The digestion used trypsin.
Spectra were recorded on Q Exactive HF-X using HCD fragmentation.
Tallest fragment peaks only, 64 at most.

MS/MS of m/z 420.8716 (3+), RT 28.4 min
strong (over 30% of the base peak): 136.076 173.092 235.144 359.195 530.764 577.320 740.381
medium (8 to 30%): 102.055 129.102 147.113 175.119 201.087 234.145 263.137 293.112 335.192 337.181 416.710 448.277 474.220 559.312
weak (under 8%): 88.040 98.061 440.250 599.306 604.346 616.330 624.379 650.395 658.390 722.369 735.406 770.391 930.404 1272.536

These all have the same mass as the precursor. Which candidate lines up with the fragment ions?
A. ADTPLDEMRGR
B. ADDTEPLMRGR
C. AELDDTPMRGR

Option C, AELDDTPMRGR.

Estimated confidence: 99%
Labelled peaks: Imm-D 88.040 | Imm-E 102.055 | a2 173.092 | y1 175.119 | b2 201.087 | y6^2 359.195 | y7^2 416.710 | y8^2 474.220 | y9^2 530.764 | y5-NH3 599.306 | y5 616.330 | y8-NH3 930.404